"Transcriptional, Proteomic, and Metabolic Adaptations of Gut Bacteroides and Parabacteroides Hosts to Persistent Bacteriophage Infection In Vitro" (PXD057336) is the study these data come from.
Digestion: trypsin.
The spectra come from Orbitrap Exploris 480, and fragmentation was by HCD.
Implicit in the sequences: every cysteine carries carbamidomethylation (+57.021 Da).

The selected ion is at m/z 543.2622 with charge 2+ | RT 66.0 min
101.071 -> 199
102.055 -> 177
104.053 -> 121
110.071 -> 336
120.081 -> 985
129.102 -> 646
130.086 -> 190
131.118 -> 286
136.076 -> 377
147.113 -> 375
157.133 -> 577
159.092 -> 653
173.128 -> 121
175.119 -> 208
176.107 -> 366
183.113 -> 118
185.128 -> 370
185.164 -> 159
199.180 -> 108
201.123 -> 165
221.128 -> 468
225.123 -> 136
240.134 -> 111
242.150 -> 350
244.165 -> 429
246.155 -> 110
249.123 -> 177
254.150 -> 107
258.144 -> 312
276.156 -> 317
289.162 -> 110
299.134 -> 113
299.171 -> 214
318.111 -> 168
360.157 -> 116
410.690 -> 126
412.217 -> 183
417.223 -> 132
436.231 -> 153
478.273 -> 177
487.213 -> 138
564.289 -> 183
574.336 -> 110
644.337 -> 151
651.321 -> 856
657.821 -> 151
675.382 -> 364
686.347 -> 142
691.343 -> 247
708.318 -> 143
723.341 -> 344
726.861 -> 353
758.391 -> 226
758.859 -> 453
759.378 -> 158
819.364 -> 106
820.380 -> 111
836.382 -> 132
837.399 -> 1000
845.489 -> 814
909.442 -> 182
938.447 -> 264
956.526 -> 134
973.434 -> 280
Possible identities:
1) FTWSQFNR (confidence 99%)
Modifications: none
Chemical formula: C51H68N14O13
Theoretical neutral mass: 1084.5090 Da
Precursor mass error: +0.8 ppm
Bond coverage: 7 of 7
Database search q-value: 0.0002
Order taken from the database: none
Peak annotations:
- 837.399: y6+
- 120.081: immonium F
- 651.321: y5+
- 159.092: immonium W
- 221.128: a2+
- 938.447: y7+
- 175.119: y1+
- 101.071: immonium Q
- 564.289: y4+
- 249.123: b2+
- 436.231: y3+
- 410.690: y6-NH3++
- 820.380: y6-NH3+
- 289.162: y2+